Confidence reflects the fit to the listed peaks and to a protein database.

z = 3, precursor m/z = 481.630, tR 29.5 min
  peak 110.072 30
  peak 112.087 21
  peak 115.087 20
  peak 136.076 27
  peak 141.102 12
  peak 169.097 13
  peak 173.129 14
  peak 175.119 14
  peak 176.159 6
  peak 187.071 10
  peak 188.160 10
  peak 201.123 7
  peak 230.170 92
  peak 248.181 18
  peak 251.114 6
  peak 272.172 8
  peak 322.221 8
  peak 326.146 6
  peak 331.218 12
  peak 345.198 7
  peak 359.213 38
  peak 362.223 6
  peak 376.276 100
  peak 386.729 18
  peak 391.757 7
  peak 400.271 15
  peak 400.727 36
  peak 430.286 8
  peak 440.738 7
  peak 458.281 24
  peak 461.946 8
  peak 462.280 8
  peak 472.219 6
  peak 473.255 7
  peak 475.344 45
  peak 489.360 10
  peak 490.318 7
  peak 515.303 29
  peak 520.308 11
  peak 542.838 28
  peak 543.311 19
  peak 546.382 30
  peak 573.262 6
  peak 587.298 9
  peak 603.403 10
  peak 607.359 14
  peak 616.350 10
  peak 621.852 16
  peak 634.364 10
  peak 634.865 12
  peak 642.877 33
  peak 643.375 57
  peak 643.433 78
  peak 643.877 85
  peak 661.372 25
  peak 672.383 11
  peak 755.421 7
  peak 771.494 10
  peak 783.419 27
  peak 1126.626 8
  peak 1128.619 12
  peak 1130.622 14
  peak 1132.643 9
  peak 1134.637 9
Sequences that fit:
#1 [+229.1629]-EVGERPAVK[+229.1629] [99%]
PTMs: a TMT 6/10/11-plex tag on the N-terminus and a TMT 6/10/11-plex tag on K9 | Molecular formula: C58[13C]8H113N15[15N]2O18 | Theoretical neutral mass: 1441.8659 Da | Share of listed intensity explained: 47% | Cleavages seen: 8 of 8 | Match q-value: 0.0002 | Precursor neutral mass: 1441.868 Da | Stretches of unproven order: none
Annotation:
- 376.276: y1
- 230.170: whole tag
- 643.433: y4
- 475.344: y2
- 359.213: b1
- 400.727: b5++
- 546.382: y3
- 515.303: b3
- 542.838: y8++
- 783.419: b5-NH3
- 458.281: b2
- 112.087: immonium R-NH3
- 400.271: y5++
- 331.218: a1
- 430.286: a2
- 322.221: y4++
- 440.738: b6-NH3++
- 391.757: y5-NH3++

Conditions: Digestion: trypsin.